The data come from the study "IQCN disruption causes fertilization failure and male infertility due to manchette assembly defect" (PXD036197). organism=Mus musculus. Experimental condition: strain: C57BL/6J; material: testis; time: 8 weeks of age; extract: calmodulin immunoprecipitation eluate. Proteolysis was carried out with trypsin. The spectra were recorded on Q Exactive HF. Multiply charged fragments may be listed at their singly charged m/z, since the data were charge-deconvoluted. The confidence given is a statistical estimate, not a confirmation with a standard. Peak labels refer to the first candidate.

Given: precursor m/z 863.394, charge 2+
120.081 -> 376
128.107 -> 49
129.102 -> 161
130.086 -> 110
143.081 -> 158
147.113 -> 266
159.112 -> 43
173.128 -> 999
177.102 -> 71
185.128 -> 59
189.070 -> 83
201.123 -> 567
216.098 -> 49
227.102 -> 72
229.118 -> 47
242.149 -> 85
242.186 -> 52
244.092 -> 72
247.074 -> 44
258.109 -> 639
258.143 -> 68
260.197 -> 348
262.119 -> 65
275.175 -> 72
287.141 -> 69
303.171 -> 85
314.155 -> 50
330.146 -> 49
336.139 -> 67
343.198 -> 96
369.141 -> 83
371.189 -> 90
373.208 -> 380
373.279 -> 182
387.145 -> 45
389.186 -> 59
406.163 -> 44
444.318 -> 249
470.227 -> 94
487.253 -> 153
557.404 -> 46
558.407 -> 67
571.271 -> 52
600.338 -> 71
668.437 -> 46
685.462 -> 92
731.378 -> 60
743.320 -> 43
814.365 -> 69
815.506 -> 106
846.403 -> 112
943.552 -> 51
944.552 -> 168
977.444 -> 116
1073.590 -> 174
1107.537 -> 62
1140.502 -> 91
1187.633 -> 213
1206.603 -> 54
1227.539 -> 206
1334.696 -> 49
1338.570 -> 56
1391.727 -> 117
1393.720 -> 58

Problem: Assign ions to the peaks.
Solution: 129.10 is y1-18, 130.09 is y1-17, 143.08 is b2, 147.11 is y1, 258.11 is b3, 258.14 is y2-18, 343.20 is a4, 371.19 is b4, 373.21 is y3, 470.23 is y4-17, 487.25 is y4, 600.34 is y5, 731.38 is y6, 846.40 is y7, 977.44 is y8, 1140.50 is y9, 1227.54 is y10, 1338.57 is y11-17

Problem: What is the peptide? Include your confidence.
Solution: AADLQSYMDMLNPEK (99%)